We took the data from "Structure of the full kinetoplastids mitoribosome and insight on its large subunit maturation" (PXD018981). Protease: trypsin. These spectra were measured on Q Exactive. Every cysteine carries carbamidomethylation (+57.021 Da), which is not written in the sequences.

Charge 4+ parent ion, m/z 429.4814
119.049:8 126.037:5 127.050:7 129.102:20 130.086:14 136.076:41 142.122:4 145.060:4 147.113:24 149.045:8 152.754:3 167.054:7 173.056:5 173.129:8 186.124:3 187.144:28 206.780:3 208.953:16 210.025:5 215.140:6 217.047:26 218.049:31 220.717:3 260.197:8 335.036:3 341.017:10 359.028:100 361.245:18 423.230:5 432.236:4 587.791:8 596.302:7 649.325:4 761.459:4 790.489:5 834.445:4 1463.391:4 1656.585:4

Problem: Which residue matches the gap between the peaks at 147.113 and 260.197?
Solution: Observed 113.084, residue mass 113.084, matched to leucine or isoleucine (L/I).

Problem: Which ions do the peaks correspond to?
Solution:
147.113  y1
260.197  y2
361.245  y3
173.056  b2
649.325  b6
432.236  b8²⁺
596.302  b11²⁺
129.102  y1-H2O
130.086  y1-NH3
834.445  y7-H2O
423.230  b8-H2O²⁺
587.791  b11-NH3²⁺
145.060  a2
136.076  imm(Y)

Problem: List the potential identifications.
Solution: GDGKYKITVNDYTIK
Certainty: confident
Could also be: n/a

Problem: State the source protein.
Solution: dihydrolipoyllysine-residue acetyltransferase (ECC02_005820, A0A7J6Y4U5, Trypanosoma cruzi), residues 286 to 300; number of other genes with the same peptide: 3.